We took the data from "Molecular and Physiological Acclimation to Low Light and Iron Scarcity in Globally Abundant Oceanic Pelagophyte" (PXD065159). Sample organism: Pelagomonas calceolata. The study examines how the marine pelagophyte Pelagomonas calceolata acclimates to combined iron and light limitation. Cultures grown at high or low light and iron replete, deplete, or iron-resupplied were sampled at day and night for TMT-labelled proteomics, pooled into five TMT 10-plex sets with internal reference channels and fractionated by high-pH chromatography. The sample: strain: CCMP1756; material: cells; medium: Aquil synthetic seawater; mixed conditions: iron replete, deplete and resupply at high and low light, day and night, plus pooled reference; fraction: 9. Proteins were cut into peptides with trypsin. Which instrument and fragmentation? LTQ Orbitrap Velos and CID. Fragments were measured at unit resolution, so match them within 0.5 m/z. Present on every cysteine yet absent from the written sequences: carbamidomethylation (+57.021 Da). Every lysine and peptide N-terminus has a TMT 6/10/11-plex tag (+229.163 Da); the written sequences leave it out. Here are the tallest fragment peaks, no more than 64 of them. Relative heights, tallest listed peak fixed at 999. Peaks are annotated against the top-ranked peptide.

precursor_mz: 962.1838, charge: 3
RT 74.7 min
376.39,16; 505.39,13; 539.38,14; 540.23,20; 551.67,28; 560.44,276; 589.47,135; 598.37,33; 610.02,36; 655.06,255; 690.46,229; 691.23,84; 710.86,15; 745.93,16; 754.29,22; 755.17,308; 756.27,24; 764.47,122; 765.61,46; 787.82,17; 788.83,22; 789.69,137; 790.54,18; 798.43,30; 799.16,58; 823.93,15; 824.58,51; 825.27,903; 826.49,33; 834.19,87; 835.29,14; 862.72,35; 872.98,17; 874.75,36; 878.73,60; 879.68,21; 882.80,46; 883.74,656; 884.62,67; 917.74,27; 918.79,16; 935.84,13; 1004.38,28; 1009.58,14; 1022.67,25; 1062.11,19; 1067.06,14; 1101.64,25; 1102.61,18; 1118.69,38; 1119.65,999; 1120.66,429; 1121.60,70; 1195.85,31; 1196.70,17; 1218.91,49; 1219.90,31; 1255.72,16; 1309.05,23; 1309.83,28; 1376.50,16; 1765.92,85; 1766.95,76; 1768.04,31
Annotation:
y8 1119.65
b14-H2O++ 825.27
b15++ 883.74
y8 M+1 1120.66
b12++ 755.17
y8++ 560.44
b10++ 655.06
b11++ 690.46
b9-H2O++ or b15+++ 589.47
y4 764.47
b14++ 834.19
b15 1765.92
b15 M+1 1766.95
y5 878.73
y4 M+1 765.61
y9++ 610.02
b15-H2O++ 874.75
b6 862.72
b9 1195.85
b13++ 798.43
y7 1022.67
y8-H2O 1101.64
y13++ 788.83
y5 M+1 879.68
y8-H2O M+1 1102.61
b9 M+1 1196.70
b7 1009.58
Proposed peptides:
1. M(+15.99)AMIGLFSVLAESAVPGSNPQYK | 0.75
2. MAM(+15.99)IGLFSVLAESAVPGSNPQYK | 0.25
Positional isomers that this scan does not fully resolve.